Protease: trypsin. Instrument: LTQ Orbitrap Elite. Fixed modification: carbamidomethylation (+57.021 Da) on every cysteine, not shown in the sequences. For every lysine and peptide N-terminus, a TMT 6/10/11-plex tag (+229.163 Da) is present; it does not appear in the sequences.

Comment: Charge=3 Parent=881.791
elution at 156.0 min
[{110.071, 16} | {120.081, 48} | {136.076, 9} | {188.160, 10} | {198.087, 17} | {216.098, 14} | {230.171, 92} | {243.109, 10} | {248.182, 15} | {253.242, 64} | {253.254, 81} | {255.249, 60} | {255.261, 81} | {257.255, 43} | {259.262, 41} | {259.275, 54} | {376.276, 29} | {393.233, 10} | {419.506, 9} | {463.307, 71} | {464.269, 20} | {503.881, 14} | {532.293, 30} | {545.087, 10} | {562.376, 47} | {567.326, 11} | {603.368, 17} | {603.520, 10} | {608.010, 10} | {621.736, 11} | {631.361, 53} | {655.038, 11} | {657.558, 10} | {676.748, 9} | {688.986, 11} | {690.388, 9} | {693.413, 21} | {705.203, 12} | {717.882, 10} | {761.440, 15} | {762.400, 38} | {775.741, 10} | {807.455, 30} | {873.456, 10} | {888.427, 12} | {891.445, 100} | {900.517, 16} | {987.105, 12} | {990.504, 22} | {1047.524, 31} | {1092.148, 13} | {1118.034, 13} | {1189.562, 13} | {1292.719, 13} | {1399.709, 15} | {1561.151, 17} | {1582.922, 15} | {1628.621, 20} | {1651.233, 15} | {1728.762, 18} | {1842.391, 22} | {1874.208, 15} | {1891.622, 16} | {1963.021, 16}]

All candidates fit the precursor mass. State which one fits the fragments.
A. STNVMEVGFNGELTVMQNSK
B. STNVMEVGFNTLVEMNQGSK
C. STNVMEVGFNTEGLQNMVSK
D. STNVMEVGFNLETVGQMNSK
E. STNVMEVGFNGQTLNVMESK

C, which is STNVMEVGFNTEGLQNMVSK. The b and y ion matches total 8 for A, 8 for B, 11 for C, 8 for D and 8 for E.

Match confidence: confident, 99%
Peaks accounted for: b(6) = 891.45, intact tag = 230.17, y(2) = 463.31, b(4) = 631.36, imm F = 120.08, y(3) = 562.38, b(5) = 762.40, b(8) = 1047.52, b(3) = 532.29, y(5) = 807.46, y(1) = 376.28, b(7) = 990.50, y(4) = 693.41, a(4) = 603.37